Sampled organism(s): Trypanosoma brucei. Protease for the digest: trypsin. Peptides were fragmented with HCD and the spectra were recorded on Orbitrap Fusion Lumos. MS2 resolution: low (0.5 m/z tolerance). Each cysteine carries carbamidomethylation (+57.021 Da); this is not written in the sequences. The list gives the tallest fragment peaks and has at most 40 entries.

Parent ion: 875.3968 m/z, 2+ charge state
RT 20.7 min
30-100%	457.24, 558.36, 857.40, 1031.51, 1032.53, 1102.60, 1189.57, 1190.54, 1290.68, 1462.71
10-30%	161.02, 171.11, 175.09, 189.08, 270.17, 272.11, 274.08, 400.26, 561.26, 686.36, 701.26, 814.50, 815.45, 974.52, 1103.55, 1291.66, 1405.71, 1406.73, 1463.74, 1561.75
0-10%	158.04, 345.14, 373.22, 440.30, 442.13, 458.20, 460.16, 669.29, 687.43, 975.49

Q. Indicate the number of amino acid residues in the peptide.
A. Residue count: 17.

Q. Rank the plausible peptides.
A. STVGDTSAGCQQTGPQR [near certain]

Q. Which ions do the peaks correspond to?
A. a2 (161.02); b2-H2O (171.11); y1 (175.09); b2 (189.08); b3-H2O (270.17); b4 (345.14); y3 (400.26); y4-NH3 (440.30); b5-H2O (442.13); y4 (457.24); y4 isotope (458.20); b5 (460.16); y5 (558.36); b6 (561.26); y6-NH3 (669.29); y6 (686.36); y6 isotope (687.43); b8-H2O (701.26); y7 (814.50); y7 isotope (815.45); y8 (974.52); y8 isotope (975.49); y9 (1031.51); y9 isotope (1032.53); y10 (1102.60); y10 isotope (1103.55); y11 (1189.57); y11 isotope (1190.54); y12 (1290.68); y12 isotope (1291.66); y13 (1405.71); y13 isotope (1406.73); y14 (1462.71); y14 isotope (1463.74); y15 (1561.75)

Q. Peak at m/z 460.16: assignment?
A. At m/z 460.16: b5, corresponding to the first 5 residues (STVGD), charge 1+.

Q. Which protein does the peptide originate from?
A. DUF6787 domain-containing protein (Tb10.61.1290, Q387Y9), residues 45 to 61.

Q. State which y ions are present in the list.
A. y1, y3, y4, y5, y6, y7, y8, y9, y10, y11, y12, y13, y14 and y15.